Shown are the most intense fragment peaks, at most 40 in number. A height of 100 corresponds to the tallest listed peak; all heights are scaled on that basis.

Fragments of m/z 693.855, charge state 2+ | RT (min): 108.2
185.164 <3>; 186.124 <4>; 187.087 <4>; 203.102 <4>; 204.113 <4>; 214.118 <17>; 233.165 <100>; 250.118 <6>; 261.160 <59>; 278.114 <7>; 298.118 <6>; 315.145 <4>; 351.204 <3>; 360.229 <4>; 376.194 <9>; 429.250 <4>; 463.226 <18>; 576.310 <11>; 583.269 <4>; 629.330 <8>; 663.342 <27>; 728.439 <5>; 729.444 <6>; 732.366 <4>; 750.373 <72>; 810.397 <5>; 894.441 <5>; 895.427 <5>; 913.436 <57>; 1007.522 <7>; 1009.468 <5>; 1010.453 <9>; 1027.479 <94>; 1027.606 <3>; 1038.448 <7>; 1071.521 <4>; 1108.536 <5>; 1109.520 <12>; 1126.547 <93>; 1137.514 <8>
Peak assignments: 186.124 internal VN-CO, 214.118 internal VN, 233.165 a2, 250.118 internal NY-CO, 261.160 b2, 278.114 internal NY, 360.229 b3, 376.194 y4, 463.226 y5, 576.310 y6, 663.342 y7, 732.366 y8-H2O, 750.373 y8, 895.427 y9-H2O, 913.436 y9, 1009.468 y10-H2O, 1010.453 y10-NH3, 1027.479 y10, 1108.536 y11-H2O, 1109.520 y11-NH3, 1126.547 y11
Proposed sequence: FIVNYSSLSGSGR
Est. probability: 99%
PTMs: none | Intensity explained: 87% | Source protein: Probable GTP-binding protein EngB (engB, Q8KAK5) | Protein positions: 168-180 | Taxon: Chlorobaculum tepidum | Observed mass: 1385.695 Da | Residues the ladder does not order: F1-I2, G10-R13

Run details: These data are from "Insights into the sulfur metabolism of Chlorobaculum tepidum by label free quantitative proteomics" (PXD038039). Taxon: Chlorobaculum tepidum TLS. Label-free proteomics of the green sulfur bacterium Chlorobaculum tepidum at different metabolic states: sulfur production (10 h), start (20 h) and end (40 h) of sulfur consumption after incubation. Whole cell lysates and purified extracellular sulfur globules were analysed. Sample conditions: material: whole cell lysate; time: 40 hours post incubation. For digestion, trypsin was used. The spectra were recorded with HCD fragmentation.